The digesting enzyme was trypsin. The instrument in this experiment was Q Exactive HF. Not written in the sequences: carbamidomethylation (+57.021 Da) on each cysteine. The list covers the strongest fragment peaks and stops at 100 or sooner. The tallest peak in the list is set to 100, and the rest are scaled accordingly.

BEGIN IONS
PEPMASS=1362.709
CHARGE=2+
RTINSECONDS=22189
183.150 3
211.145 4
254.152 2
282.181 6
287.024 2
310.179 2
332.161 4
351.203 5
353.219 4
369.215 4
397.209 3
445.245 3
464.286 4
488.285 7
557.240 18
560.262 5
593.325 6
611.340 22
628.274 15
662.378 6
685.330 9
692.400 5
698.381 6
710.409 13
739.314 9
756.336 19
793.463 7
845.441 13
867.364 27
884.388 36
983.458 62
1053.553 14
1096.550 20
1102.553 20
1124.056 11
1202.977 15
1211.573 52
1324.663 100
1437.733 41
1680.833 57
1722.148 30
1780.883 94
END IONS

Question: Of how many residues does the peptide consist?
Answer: 24 residues long.

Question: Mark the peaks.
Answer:
y2 +YK	310.179
y3 +S	397.209
y4 +C	557.240
y5 +A	628.274
y6 +Q	756.336
y7 +Q	884.388
y8 +V	983.458
y9 +I	1096.550
y10 +D	1211.573
y11 +L	1324.663
y12 +I	1437.733
y15 +TNQ	1780.883
b3 +AYP	332.161
b4 +L	445.245
b8	845.441
y6-NH3	739.314
y7-NH3	867.364
b7-H2O	698.381
int(PL-CO)	183.150
int(PL)	211.145
int(PLA)	282.181
int(PLAS)	369.215
int(PLASLE)	611.340

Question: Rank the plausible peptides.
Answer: AYPLASLEVTNQILDIVQQACSYK - 0.99